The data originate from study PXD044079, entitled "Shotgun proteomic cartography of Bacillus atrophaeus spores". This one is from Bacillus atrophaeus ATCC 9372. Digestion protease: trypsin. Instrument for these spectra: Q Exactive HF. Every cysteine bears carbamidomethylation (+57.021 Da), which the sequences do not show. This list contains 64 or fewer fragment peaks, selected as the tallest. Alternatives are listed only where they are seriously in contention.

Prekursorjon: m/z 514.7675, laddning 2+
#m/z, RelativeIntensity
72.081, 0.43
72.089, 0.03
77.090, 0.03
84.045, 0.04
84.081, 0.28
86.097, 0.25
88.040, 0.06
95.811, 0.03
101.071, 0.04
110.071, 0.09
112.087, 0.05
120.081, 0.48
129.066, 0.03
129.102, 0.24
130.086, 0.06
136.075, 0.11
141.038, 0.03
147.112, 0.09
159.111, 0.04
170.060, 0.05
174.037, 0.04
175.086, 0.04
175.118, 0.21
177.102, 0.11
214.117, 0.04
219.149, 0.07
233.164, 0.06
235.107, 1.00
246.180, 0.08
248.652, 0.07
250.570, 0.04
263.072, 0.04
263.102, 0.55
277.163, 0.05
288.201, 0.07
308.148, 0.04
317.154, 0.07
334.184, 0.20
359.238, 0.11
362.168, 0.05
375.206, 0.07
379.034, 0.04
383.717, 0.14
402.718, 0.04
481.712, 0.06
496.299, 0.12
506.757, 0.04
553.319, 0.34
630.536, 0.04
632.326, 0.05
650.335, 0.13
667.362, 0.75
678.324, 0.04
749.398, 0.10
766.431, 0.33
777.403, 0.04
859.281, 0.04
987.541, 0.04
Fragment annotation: 175.118: y1+ +R, 288.201: y2+ +L, 359.238: y3+ +A, 496.299: y4+ +H, 248.652: y4++, 553.319: y5+ +G, 277.163: y5++, 667.362: y6+ +N, 334.184: y6++, 766.431: y7+ +V, 383.717: y7++, 263.102: b2+ +DF, 362.168: b3+ +V, 650.335: y6-NH3+, 749.398: y7-NH3+, 375.206: y7-NH3++, 88.040: a1+, 235.107: a2+, 214.117: int VN, 72.081: Imm-V, 86.097: Imm-L/I, 110.071: Imm-H, 112.087: Imm-R-NH3, 120.081: Imm-F
Putative peptide: DFVNGHALR [99%]
Theoretical neutral mass: 1027.5199 Da
Intensity explained: 73%
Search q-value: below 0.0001
Protein: YuaB (BATR1942_13355, A0ABM5M073)
Neutral mass: 1027.520 Da
Order taken from the database: D1-F2